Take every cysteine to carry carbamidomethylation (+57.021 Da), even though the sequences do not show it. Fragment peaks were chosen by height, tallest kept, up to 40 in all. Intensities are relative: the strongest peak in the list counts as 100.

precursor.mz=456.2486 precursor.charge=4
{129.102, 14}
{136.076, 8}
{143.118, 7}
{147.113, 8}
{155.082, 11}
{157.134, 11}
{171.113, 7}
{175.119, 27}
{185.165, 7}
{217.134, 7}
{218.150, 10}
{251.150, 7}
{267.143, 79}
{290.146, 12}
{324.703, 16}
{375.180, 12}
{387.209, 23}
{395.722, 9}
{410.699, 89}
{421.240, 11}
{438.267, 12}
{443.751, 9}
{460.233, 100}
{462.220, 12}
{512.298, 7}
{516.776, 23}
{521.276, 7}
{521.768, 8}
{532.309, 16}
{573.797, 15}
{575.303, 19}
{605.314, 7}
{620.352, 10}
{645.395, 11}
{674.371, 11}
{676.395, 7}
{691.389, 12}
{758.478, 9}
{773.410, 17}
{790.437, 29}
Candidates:
1) KRPFFNIVATDSRN[Deamidated]R (confident, 99%)
Mods: deamidation on N14
Calculated monoisotopic mass: 1820.9646 Da
Precursor mass error: +0.4 ppm
Bonds covered: 8 of 14
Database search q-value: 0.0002
Protein match: Small ribosomal subunit protein bS16 (rpsP, Q0KD81)
Protein positions: 13-27
Precursor neutral mass: 1820.965 Da
Order not fixed by the main ion series: K1-F5, T10-D11, S12-R13
Assignments: 175.12 = y1; 290.15 = y2; 267.14 = y4(2+); 375.18 = y6(2+); 410.70 = y7(2+); 460.23 = y8(2+); 516.78 = y9(2+); 573.80 = y10(2+); 676.40 = b5; 790.44 = b6; 395.72 = b6(2+); 512.30 = b4-NH3; 773.41 = b6-NH3; 387.21 = b6-NH3(2+); 443.75 = b7-NH3(2+); 143.12 = internal-VA-CO; 171.11 = internal-VA

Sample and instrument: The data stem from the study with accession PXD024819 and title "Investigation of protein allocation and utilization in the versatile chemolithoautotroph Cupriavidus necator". The sample was taken from Cupriavidus necator H16. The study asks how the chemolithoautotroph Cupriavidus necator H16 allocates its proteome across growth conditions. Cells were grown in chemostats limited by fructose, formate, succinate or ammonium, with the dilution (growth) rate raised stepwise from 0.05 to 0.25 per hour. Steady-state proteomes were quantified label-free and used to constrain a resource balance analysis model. The sample: strain: H16 (DSM 428); genome: GCA_000009285.2; material: whole cells; setting: chemostat steady state; medium: minimal medium, ammonium limitation (fructose carbon source); dilution rate: 0.20 per hour. Enzymatic digestion was performed using trypsin. Spectra were recorded on Q Exactive HF using HCD fragmentation.